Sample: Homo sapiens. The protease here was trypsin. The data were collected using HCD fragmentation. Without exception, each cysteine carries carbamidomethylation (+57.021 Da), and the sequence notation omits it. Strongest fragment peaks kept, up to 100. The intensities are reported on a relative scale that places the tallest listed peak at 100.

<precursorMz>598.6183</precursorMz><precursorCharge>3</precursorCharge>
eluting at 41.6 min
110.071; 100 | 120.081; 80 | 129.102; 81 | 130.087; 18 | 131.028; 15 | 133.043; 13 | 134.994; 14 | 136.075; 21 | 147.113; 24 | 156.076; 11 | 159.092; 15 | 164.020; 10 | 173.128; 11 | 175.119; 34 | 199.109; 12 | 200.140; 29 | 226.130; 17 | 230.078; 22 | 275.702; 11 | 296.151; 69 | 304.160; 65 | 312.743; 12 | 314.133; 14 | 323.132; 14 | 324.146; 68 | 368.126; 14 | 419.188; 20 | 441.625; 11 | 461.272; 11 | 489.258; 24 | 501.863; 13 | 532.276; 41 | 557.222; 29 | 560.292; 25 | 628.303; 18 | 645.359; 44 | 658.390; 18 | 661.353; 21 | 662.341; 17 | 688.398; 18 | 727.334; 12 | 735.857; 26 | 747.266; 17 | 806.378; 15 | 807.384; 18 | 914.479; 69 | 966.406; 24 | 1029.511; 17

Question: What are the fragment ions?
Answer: 175.119 is y1 +R | 489.258 is y4 +WGA | 560.292 is y5 +A | 688.398 is y6 +K | 914.479 is y8 +PE | 1029.511 is y9 +D | 735.857 is y13++ | 324.146 is b2 +HW | 727.334 is y13-NH3++ | 296.151 is a2 | 314.133 is int. PSE | 557.222 is int. PSEQD | 110.071 is imm(H) | 159.092 is imm(W)

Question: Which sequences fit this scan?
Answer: HWPSEQDPEKAWGAR
Match probability: 0.99
Competing matches: none

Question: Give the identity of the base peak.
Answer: m/z 110.071, ion imm(H), the immonium ion of histidine.